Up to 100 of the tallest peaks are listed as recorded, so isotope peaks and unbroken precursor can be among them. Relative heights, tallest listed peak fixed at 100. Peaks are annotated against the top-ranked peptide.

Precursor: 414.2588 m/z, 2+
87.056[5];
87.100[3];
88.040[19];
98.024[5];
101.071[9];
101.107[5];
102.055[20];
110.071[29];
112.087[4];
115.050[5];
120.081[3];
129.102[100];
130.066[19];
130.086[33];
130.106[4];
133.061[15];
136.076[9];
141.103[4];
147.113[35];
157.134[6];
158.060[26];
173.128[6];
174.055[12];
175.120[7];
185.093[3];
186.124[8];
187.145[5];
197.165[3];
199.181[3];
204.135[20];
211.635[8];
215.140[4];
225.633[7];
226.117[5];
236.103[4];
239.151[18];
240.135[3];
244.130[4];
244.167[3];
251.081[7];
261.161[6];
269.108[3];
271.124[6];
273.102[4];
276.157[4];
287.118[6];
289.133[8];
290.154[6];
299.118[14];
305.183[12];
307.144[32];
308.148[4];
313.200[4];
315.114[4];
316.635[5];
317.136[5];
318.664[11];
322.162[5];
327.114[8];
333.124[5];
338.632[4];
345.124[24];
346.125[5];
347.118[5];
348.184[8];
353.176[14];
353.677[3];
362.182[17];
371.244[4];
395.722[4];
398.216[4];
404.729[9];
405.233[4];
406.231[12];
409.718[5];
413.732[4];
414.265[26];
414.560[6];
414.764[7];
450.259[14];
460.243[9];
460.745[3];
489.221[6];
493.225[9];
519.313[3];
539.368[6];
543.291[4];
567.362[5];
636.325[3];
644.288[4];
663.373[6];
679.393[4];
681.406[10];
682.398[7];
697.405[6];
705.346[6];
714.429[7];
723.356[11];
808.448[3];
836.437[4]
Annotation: 147.113 is y1 +K; 261.161 is y2 +N; 714.429 is y6; 215.140 is b2 +LT; 371.244 is b3 +R; 567.362 is b5 +PV; 681.406 is b6 +N; 129.102 is y1-H2O; 130.086 is y1-NH3; 244.130 is y2-NH3; 697.405 is y6-NH3; 187.145 is a2; 539.368 is a5; 87.056 is Imm-N; 101.107 is Imm-K; 112.087 is Imm-R-NH3; 130.106 is y1-H2O isotope
Interpretation: LTRPVNK (prob. 0.90)
Error: +0.7 ppm; Intensity explained: 26%; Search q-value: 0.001; Protein match: Metal transporter CNNM4 (A0A8R1WHP0); Location: 631-637; Measured neutral mass: 826.503 Da; Order not fixed by the main ion series: P4-V5

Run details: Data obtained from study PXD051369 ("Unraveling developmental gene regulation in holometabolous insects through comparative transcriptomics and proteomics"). The sample material stems from Bombyx mori. Digested with trypsin. The fragmentation method was HCD, and the measurements were made on Orbitrap Exploris 480.